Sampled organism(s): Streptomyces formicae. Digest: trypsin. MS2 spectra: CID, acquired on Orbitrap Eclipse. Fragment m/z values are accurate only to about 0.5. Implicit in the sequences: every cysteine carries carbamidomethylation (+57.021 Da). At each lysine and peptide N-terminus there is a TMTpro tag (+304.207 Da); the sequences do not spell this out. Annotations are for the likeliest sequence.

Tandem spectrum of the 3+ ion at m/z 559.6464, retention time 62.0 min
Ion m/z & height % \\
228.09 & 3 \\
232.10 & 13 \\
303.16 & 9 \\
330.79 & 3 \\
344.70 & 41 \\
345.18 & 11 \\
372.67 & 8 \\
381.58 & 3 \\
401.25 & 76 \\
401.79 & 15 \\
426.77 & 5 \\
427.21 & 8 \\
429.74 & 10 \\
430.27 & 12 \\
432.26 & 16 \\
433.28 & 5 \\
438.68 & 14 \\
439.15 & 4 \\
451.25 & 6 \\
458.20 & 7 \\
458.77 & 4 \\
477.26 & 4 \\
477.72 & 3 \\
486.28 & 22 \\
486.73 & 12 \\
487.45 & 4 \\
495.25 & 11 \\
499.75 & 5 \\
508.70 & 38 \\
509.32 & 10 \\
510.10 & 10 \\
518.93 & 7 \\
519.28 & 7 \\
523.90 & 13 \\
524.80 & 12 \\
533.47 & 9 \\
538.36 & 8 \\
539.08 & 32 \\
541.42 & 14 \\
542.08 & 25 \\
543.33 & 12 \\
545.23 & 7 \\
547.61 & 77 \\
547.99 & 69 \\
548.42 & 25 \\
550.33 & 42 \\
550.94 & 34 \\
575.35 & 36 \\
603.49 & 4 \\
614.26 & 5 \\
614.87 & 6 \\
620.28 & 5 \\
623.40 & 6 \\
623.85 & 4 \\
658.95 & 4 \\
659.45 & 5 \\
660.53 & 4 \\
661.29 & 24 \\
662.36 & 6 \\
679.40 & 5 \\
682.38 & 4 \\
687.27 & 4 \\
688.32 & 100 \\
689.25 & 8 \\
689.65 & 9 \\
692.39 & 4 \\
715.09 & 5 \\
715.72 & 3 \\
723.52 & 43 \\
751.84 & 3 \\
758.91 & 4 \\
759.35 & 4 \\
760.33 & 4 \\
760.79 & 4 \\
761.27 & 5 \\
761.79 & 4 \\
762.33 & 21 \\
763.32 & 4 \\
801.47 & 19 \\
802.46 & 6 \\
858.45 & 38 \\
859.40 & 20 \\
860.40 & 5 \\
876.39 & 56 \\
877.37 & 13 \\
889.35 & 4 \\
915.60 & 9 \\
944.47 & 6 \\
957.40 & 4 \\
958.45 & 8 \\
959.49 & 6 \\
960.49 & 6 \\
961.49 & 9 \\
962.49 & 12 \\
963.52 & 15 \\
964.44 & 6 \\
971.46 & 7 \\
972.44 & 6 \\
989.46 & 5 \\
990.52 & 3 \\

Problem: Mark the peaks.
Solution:
232.10 → y2 +GR
303.16 → y3 +A
432.26 → y4 +E
661.29 → y6 +TQ
762.33 → y7 +T
876.39 → y8 +N
438.68 → y8++
989.46 → y9 +L
495.25 → y9++
575.35 → b3 +GVN
344.70 → b4++ +I
801.47 → b5 +L
401.25 → b5++
915.60 → b6 +N
508.70 → b7++ +T
723.52 → b11++
372.67 → y7-H2O++
429.74 → y8-H2O++
486.28 → y9-H2O++
550.33 → b8-H2O++
688.32 → b4 or b10++
662.36 → y6 13C
763.32 → y7 13C
802.46 → b5 13C
877.37 → y8 13C
990.52 → y9 13C

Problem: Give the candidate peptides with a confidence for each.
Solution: GVNILNTTQEAGR (prob. 99%)

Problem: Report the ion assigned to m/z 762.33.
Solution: The peak at m/z 762.33 is assigned to y7, which represents the last 7 residues (TTQEAGR), charge 1+.